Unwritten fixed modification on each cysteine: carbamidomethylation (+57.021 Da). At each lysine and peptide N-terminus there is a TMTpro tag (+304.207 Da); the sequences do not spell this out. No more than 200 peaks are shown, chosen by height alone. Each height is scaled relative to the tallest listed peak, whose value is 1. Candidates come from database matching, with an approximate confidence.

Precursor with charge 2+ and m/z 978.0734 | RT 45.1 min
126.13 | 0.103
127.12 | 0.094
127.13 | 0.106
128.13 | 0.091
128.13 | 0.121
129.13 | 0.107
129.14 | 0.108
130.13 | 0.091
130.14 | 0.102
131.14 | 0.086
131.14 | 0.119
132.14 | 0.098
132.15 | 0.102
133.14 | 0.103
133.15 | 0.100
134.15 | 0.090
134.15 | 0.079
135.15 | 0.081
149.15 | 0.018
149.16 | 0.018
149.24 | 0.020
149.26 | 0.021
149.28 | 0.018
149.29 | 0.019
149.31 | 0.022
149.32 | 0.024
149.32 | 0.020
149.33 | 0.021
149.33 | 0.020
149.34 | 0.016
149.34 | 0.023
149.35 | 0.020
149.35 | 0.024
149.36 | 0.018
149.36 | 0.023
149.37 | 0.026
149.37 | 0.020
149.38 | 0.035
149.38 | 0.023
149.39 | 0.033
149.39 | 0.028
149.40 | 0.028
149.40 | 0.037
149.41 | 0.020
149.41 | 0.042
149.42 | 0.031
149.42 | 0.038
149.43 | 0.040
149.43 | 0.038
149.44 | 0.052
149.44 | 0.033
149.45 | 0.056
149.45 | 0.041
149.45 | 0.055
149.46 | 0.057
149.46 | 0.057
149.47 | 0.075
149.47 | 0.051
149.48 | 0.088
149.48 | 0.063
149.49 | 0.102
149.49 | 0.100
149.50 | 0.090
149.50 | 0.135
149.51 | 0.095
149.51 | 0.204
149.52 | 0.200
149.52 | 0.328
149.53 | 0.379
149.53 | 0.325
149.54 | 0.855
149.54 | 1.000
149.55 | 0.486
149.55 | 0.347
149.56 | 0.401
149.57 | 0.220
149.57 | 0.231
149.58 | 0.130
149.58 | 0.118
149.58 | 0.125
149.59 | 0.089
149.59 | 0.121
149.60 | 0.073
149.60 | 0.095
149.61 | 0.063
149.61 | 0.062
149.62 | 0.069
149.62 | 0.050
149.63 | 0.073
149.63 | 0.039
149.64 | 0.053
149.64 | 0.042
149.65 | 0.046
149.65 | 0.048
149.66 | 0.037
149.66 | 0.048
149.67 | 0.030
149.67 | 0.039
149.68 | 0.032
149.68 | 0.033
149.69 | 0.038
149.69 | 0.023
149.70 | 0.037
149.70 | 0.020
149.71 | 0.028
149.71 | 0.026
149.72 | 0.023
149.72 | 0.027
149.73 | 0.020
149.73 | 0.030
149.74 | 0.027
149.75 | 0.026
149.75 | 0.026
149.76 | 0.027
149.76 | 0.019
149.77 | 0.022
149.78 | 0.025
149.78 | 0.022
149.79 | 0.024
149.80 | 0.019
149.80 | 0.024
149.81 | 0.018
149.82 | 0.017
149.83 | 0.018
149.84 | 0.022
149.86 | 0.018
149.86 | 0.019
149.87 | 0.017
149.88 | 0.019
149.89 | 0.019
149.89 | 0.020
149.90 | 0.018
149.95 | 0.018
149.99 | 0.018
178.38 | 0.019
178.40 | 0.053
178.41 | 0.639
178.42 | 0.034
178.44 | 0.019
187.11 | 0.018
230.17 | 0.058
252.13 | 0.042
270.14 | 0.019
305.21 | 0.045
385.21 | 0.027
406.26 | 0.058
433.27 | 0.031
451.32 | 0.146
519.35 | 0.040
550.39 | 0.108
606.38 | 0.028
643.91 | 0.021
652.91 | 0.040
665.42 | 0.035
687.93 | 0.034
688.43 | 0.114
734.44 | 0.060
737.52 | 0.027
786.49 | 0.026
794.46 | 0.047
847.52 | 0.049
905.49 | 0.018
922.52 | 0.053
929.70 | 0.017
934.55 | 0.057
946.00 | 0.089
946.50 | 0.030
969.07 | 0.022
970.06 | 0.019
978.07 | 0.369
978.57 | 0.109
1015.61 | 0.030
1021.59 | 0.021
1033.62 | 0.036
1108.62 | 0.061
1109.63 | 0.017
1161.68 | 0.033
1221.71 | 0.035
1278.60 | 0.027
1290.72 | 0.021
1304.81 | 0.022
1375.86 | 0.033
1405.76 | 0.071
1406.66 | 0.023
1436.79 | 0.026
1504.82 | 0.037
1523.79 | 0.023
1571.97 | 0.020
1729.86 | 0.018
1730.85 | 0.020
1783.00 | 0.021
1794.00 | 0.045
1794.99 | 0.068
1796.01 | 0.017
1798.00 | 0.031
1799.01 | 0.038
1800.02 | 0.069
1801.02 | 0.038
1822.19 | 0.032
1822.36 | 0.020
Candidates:
* TLSQLSVQEDVK, probable, 90%
Formula: C73[13C]14H149N17[15N]4O28 | Calculated monoisotopic mass: 1954.1232 Da | Intensity explained: 23% | Backbone bonds with an ion: 11 of 11 | Order not shown by the fragments: none
Assignments:
y1	451.32
y2	550.39
y3	665.42
y4	794.46
y5	922.52
y6	1021.59
y7	1108.62
y8	1221.71
y10	1436.79
b1	406.26
b2	519.35
b3	606.38
b4	734.44
b5	847.52
b6	934.55
b7	1033.62
b8	1161.68
b9	1290.72
b10	1405.76
b11	1504.82
y5-NH3	905.49
b7-H2O	1015.61
precursor-H2O²⁺	969.07
precursor²⁺	978.07
tag ion	305.21
reporter ion	126.13
reporter ion	127.12
reporter ion	127.13
reporter ion	128.13
reporter ion	128.13
reporter ion	129.13
reporter ion	129.14
reporter ion	130.13
reporter ion	130.14
reporter ion	131.14
reporter ion	131.14
reporter ion	132.14
reporter ion	132.15
reporter ion	133.14
reporter ion	133.15
reporter ion	134.15
reporter ion	134.15
reporter ion	135.15
precursor²⁺+i	978.57
y7+i	1109.63

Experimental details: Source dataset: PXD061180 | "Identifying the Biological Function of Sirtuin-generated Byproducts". This one is from Homo sapiens. The sample: strain: HCT116; material: cell lysate; extract: soluble fraction after 48-58 °C heat gradient; multiplexed treatments: water control, O-acetyl-ADP-ribose, ADP-ribose, nicotinamide, NAD, AMP (1 mM each). The digestion used trypsin. For these measurements the instrument was Orbitrap Fusion Lumos and fragmentation was done by HCD.